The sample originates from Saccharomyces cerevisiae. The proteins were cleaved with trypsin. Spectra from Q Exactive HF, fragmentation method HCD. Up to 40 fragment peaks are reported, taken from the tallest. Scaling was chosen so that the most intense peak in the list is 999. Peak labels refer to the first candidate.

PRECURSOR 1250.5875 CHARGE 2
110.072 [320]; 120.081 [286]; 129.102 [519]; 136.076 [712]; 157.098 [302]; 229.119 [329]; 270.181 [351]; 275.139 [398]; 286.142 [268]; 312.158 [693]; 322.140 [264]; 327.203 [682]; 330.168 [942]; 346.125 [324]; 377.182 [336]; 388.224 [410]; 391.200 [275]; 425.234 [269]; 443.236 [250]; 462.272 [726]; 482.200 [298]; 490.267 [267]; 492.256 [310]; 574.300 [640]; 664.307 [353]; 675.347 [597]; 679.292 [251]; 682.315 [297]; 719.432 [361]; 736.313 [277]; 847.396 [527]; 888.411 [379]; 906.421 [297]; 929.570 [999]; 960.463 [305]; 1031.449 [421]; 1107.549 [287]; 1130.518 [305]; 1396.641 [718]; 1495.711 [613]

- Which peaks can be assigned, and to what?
  574.300 → y5
675.347 → y6
847.396 → y8
1107.549 → y10
1396.641 → y13
1495.711 → y14
157.098 → b2
270.181 → b3
327.203 → b4
490.267 → b5
906.421 → b9
888.411 → b9-H2O
129.102 → a2
462.272 → a5
286.142 → internal DAV
322.140 → internal GYT
346.125 → internal TED
110.072 → imm. H
120.081 → imm. F
136.076 → imm. Y

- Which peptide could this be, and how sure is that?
  1. GVLGYTEDAVVSSDFLGDTHASIF (good)

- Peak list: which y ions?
  y5, y6, y8, y10, y13 and y14.

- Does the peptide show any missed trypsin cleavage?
  Missed sites: 0.

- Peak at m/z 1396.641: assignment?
  The annotation at m/z 1396.641 is y13, which stands for the last 13 residues (SSDFLGDTHASIF), charge 1+.